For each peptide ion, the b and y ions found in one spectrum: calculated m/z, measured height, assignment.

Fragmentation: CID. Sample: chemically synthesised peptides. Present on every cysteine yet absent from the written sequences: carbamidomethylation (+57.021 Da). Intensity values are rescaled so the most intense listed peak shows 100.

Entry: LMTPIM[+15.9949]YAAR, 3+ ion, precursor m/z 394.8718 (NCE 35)
159.100	1	y3++
175.119	1	y1
240.632	10	y4++
245.132	2	b2
246.156	20	y2
314.150	33	y5++
317.193	18	y3
346.180	2	b3
370.692	5	y6++
419.218	1	y7++
443.232	2	b4
469.742	4	y8++
480.257	100	y4
556.316	3	b5
627.292	6	y5
703.352	1	b6
740.376	1	y6
866.415	1	b7

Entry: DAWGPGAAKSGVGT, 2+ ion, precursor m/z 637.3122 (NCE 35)
187.071	2	b2
276.155	1	y3
310.174	1	y7++
333.177	2	y4
373.151	21	b3
374.203	3	y9++
420.209	7	y5
422.730	17	y10++
430.172	65	b4
451.241	11	y11++
471.227	1	b10++
499.738	1	b11++
527.225	3	b5
544.280	100	y12++
548.304	26	y6
549.272	54	b12++
577.783	34	b13++
579.799	5	y13++
584.246	5	b6
619.341	75	y7
655.283	24	b7
690.378	11	y8
726.321	21	b8
747.400	6	y9
844.452	99	y10
854.416	9	b9
901.474	85	y11
941.448	6	b10
998.469	9	b11
1087.553	1	y12
1097.537	39	b12
1154.559	2	b13
1158.590	1	y13

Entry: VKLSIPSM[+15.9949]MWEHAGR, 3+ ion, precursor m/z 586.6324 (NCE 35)
171.131	1	b3++
175.119	1	y1
228.171	9	b2
232.140	1	y2
271.189	1	b5++
285.143	1	y5++
303.178	2	y3
319.715	1	b6++
341.255	5	b3
363.231	1	b7++
378.183	1	y6++
428.287	2	b4
436.749	1	b8++
440.236	5	y4
443.703	1	y7++
502.269	1	b9++
517.221	2	y8++
541.371	10	b5
560.737	2	y9++
569.279	7	y5
595.309	1	b10++
609.263	65	y10++
638.424	1	b6
665.805	11	y11++
709.321	32	y12++
725.456	1	b7
728.360	1	b12++
755.358	4	y6
763.878	1	b13++
765.863	100	y13++
792.389	1	b14++
829.911	2	y14++
872.491	1	b8
886.399	1	y7
1003.531	1	b9
1033.434	1	y8
1120.466	1	y9
1189.611	1	b10
1217.519	2	y10
1318.653	1	b11
1330.603	1	y11
1417.635	1	y12

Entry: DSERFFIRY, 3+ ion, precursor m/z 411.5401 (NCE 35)
182.081	9	y1
203.066	12	b2
226.137	4	y3++
244.609	2	b4++
299.671	13	y4++
318.143	6	b5++
332.109	1	b3
338.182	11	y2
373.205	14	y5++
391.677	25	b6++
448.219	1	b7++
451.256	79	y6++
451.266	79	y3
488.210	3	b4
515.777	100	y7++
526.270	8	b8++
559.293	16	y8++
598.335	14	y4
635.278	6	b5
745.403	1	y5
782.347	2	b6
1051.532	1	b8

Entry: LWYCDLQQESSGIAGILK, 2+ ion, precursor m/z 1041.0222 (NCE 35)
300.171	2	b2
373.281	6	y3
423.258	2	y9++
430.302	25	y4
463.234	4	b3
501.340	31	y5
614.424	13	y6
623.265	10	b4
671.445	20	y7
672.380	15	y13++
738.292	14	b5
758.477	34	y8
845.509	56	y9
851.376	34	b6
891.441	100	y16++
974.552	59	y10
979.434	60	b7
984.480	24	y17++
1102.610	51	y11
1107.493	23	b8
1230.669	46	y12
1236.535	28	b9
1323.567	13	b10
1343.753	16	y13
1410.599	12	b11
1458.780	11	y14
1467.621	11	b12
1580.705	24	b13
1618.811	13	y15
1651.742	18	b14
1708.764	8	b15
1781.874	7	y16
1821.848	18	b16
1934.932	6	b17

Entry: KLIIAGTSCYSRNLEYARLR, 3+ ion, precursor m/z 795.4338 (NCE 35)
242.186	2	b2
258.174	1	y4++
270.199	1	b5++
288.203	3	y2
339.706	5	y5++
349.234	1	b7++
355.270	7	b3
404.227	1	y6++
444.304	2	y3
468.354	11	b4
515.341	2	y4
517.791	3	y8++
539.392	12	b5
554.297	1	b10++
595.841	3	y9++
596.413	4	b6
597.813	3	b11++
639.357	6	y10++
678.405	9	y5
697.461	5	b7
720.889	8	y11++
784.493	11	b8
789.427	1	b14++
807.447	3	y6
844.420	12	y13++
853.948	5	b15++
894.944	11	y14++
920.531	6	y7
923.455	78	y15++
935.480	4	b16++
944.523	3	b9
958.973	100	y16++
970.999	5	b17++
1015.515	88	y17++
1034.574	4	y8
1049.049	8	b18++
1072.057	86	y18++
1105.591	16	b19++
1107.587	5	b10
1128.599	46	y19++
1190.675	1	y9
1194.619	1	b11
1277.707	1	y10
1350.720	1	b12
1440.771	1	y11
1577.847	1	b14
1706.889	1	b15

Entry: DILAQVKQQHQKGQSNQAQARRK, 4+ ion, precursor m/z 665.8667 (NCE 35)
229.118	19	b2
230.161	2	y3++
243.821	2	y6+++
265.680	1	y4++
286.507	1	y7+++
303.214	1	y2
342.202	19	b3
353.532	1	y9+++
365.228	1	y6++
387.884	1	b10+++
396.218	2	y10+++
413.239	12	b4
415.225	1	y11+++
429.257	3	y7++
430.570	1	b11+++
457.924	2	y12+++
459.315	1	y3
473.269	1	b12+++
486.278	1	y8++
492.276	1	b13+++
500.610	5	y13+++
529.794	6	y9++
534.962	1	b14+++
541.298	7	b5
546.296	14	y14+++
563.973	2	b15+++
588.982	13	y15+++
593.824	8	y10++
622.334	59	y11++
631.669	33	y16+++
640.366	13	b6
644.673	10	b17+++
645.352	17	b11++
658.411	3	y5
686.382	37	y12++
707.390	100	y18+++
709.399	9	b12++
711.038	4	b19+++
729.448	4	y6
734.717	1	b20+++
750.411	91	y13++
768.461	44	b7
786.751	5	b21+++
801.939	3	b14++
818.941	20	y14++
838.785	8	b22+++
845.455	18	b15++
849.144	1	y22+++
882.970	15	y15++
896.520	5	b8
902.477	1	b16++
946.999	9	y16++
966.506	1	b17++
971.549	1	y8
1024.579	8	b9
1060.581	5	y18++
1160.129	1	y20++
1161.637	6	b10
1186.640	1	y10
1289.696	1	b11

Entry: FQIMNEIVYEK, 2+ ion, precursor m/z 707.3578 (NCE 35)
276.134	46	b2
276.155	46	y2
326.189	1	y5++
389.218	17	b3
390.711	1	y6++
439.219	28	y3
447.732	1	y7++
520.259	4	b4
538.287	15	y4
569.794	2	y9++
633.824	7	y10++
634.302	7	b5
651.371	9	y5
763.344	4	b6
780.414	6	y6
876.428	5	b7
894.457	24	y7
975.497	13	b8
1025.497	56	y8
1138.560	100	b9
1138.581	100	y9
1266.640	1	y10
1267.603	5	b10

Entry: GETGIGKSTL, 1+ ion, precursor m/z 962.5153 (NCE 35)
288.119	3	b3
320.182	1	y3
345.140	5	b4
448.277	23	y4
458.225	42	b5
505.298	69	y5
515.246	24	b6
618.382	10	y6
643.341	38	b7
675.404	27	y7
730.373	93	b8
776.451	100	y8
831.421	77	b9
905.494	1	y9

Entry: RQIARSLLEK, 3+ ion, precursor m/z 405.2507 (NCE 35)
143.087	1	b2++
147.113	5	y1
195.123	1	y3++
235.148	1	b4++
276.155	1	y2
285.167	1	b2
295.181	1	y5++
313.198	3	b5++
356.714	3	b6++
373.232	1	y6++
389.239	1	y3
398.251	1	b3
408.751	1	y7++
413.256	7	b7++
465.293	1	y8++
469.798	33	b8++
502.324	1	y4
529.322	1	y9++
534.320	100	b9++
589.356	1	y5
625.389	1	b5
712.421	1	b6
745.457	1	y6
816.494	1	y7
825.505	1	b7
929.578	1	y8
938.589	1	b8
1057.636	1	y9
1067.632	1	b9

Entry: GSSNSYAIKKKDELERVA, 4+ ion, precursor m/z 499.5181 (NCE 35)
145.061	7	b2
173.116	1	y3++
189.123	1	y2
294.179	1	y5++
345.224	4	y3
346.136	2	b4
346.186	2	b10+++
358.701	1	y6++
388.884	1	b11+++
405.907	2	y10+++
416.214	1	y7++
427.226	3	b12+++
433.168	4	b5
443.601	5	y11+++
454.727	41	b9++
467.280	9	y12+++
474.267	7	y4
521.635	16	y13+++
544.309	6	y9++
550.646	48	y14+++
550.949	48	b15+++
587.351	10	y5
588.660	100	y15+++
596.231	1	b6
608.356	14	y10++
636.006	8	b17+++
640.336	1	b12++
646.681	5	y17+++
664.898	11	y11++
667.268	1	b7
700.417	8	y12++
704.857	3	b13++
716.394	5	y6
780.352	1	b8
825.465	1	y14++
825.920	1	b15++
831.421	2	y7
903.971	1	b16++
959.516	1	y8
1036.542	1	b10
1087.611	1	y9

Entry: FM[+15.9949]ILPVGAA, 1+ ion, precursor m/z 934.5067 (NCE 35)
295.111	3	b2
317.182	1	y4
408.195	13	b3
414.235	93	y5
521.279	22	b4
527.319	15	y6
618.332	2	b5
640.403	5	y7
717.400	57	b6
774.422	24	b7
787.438	1	y8
845.459	100	b8